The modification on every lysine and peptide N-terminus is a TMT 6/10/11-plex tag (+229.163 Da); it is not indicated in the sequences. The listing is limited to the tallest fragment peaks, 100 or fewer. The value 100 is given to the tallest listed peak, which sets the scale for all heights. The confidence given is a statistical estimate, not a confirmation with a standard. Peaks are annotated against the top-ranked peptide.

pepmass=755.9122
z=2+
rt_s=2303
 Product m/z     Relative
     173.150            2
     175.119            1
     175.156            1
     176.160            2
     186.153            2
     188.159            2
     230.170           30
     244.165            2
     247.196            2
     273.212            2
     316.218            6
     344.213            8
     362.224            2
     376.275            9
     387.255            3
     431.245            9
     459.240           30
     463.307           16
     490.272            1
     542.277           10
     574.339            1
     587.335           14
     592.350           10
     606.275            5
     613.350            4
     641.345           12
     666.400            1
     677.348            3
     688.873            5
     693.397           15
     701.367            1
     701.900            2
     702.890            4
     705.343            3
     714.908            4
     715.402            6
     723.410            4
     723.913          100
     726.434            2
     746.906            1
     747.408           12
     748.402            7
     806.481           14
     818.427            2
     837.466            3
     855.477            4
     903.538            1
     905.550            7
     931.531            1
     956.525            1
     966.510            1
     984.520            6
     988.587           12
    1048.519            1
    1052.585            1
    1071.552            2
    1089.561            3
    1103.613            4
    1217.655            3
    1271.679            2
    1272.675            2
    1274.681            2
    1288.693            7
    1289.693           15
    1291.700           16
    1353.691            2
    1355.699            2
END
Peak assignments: 376.275 -> y1 +K | 463.307 -> y2 +S | 592.350 -> y3 +E | 693.397 -> y4 +T | 806.481 -> y5 +L | 905.550 -> y6 +V | 1052.585 -> y7 +M[Oxidation] | 344.213 -> b1 +N | 459.240 -> b2 +D | 606.275 -> b3 +M[Oxidation] | 705.343 -> b4 +V | 818.427 -> b5 +L | 1048.519 -> b7 +TE | 574.339 -> y3-H2O | 988.587 -> y7-CH4SO | 1103.613 -> y8-CH4SO | 542.277 -> b3-CH4SO | 641.345 -> b4-CH4SO | 855.477 -> b6-CH4SO | 984.520 -> b7-CH4SO | 1071.552 -> b8-CH4SO | 316.218 -> a1 | 431.245 -> a2 | 677.348 -> a4 | 723.913 -> p-CH4SO(2+) | 746.906 -> p-H2O(2+) | 230.170 -> intact tag
Sequence: NDM[Oxidation]VLTESK
Certainty: near certain, 99%
Modified residues: oxidation on M3
Molecular formula: C58[13C]8H113N13[15N]2O22S
Calculated monoisotopic mass: 1509.8114 Da
Intensity explained: 68%
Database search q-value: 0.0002
Neutral mass: 1509.810 Da

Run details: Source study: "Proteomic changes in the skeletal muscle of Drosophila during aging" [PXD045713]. Species of origin: Drosophila melanogaster. Experimental condition: run type: fraction series; strain: w1118; material: thorax (skeletal muscle), male; mixed conditions: age 1 week and 8 weeks; fraction: 10. The peptides result from digestion with trypsin. The measurements used Orbitrap Fusion as the mass spectrometer and HCD for fragmentation.